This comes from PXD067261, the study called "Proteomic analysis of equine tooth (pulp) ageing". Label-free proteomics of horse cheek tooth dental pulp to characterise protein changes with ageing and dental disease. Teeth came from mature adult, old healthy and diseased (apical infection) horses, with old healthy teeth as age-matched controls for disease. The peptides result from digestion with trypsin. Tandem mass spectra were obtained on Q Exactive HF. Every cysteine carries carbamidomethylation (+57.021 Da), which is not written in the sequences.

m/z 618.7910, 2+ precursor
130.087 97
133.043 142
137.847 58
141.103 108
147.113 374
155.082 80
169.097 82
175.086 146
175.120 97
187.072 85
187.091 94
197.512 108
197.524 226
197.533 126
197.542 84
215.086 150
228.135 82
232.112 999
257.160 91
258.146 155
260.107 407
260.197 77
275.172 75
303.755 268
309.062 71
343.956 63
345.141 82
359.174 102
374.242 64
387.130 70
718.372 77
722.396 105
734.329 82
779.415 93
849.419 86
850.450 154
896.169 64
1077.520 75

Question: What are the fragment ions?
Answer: 147.113 [y1 +K], 275.172 [y2 +Q], 374.242 [y3 +V], 718.372 [y6 +TQD], 849.419 [y7 +M], 260.107 [b2 +CV], 130.087 [y1-NH3], 257.160 [y2-H2O], 258.146 [y2-NH3], 133.043 [a1], 232.112 [a2], 228.135 [int VQ], 345.141 [int TQD], 359.174 [int VQM]

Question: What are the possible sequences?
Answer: CVQMTQDVQK
Chance of being right: 0.99

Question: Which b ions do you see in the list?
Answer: b2.

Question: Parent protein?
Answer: ATP-dependent 6-phosphofructokinase (PFKP, A0A5F5PZA2), residues 421 to 430.